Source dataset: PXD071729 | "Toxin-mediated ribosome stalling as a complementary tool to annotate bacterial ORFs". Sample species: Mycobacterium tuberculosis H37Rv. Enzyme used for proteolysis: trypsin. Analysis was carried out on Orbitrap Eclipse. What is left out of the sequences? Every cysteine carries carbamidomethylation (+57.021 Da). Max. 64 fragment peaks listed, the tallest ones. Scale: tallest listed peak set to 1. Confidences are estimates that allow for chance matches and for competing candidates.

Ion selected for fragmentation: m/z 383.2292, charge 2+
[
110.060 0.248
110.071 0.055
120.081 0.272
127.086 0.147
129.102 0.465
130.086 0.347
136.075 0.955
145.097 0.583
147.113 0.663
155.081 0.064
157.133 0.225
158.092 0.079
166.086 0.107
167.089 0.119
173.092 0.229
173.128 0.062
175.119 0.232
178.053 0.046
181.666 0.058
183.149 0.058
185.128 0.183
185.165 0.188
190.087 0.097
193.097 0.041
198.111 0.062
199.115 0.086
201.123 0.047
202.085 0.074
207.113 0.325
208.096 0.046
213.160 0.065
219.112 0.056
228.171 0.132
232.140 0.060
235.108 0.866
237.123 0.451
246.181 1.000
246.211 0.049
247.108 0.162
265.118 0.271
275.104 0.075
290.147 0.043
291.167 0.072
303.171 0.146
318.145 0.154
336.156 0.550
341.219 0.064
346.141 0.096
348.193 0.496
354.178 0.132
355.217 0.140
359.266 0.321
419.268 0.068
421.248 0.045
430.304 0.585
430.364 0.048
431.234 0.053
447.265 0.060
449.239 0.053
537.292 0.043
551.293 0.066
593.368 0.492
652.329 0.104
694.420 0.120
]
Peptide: ATYAIVK
P(correct): 0.99
Calculated mass: 764.4432 Da
Share of listed intensity explained: 75%
Cleavages seen: 6 of 6
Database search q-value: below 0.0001
Species: Mycobacterium tuberculosis
Neutral mass: 764.444 Da
Ion assignments:
[
110.060 0.248 (?)
110.071 0.055 (?)
120.081 0.272 (?)
127.086 0.147 (?)
129.102 0.465 (y1-H2O)
130.086 0.347 (y1-NH3)
136.075 0.955 (immonium Y)
145.097 0.583 (a2)
147.113 0.663 (y1)
155.081 0.064 (b2-H2O)
157.133 0.225 (internal AI-CO)
158.092 0.079 (?)
166.086 0.107 (?)
167.089 0.119 (?)
173.092 0.229 (b2)
173.128 0.062 (?)
175.119 0.232 (?)
178.053 0.046 (?)
181.666 0.058 (?)
183.149 0.058 (?)
185.128 0.183 (internal AI)
185.165 0.188 (internal IV-CO)
190.087 0.097 (?)
193.097 0.041 (?)
198.111 0.062 (?)
199.115 0.086 (?)
201.123 0.047 (?)
202.085 0.074 (?)
207.113 0.325 (internal YA-CO)
208.096 0.046 (?)
213.160 0.065 (internal IV)
219.112 0.056 (?)
228.171 0.132 (y2-H2O)
232.140 0.060 (?)
235.108 0.866 (internal YA)
237.123 0.451 (internal TY-CO)
246.181 1.000 (y2)
246.211 0.049 (?)
247.108 0.162 (internal TY-H2O)
265.118 0.271 (internal TY)
275.104 0.075 (?)
290.147 0.043 (?)
291.167 0.072 (?)
303.171 0.146 (?)
318.145 0.154 (b3-H2O)
336.156 0.550 (b3)
341.219 0.064 (?)
346.141 0.096 (?)
348.193 0.496 (internal YAI)
354.178 0.132 (?)
355.217 0.140 (?)
359.266 0.321 (y3)
419.268 0.068 (?)
421.248 0.045 (?)
430.304 0.585 (y4)
430.364 0.048 (?)
431.234 0.053 (?)
447.265 0.060 (internal YAIV)
449.239 0.053 (internal TYAI)
537.292 0.043 (?)
551.293 0.066 (?)
593.368 0.492 (y5)
652.329 0.104 (?)
694.420 0.120 (y6)
]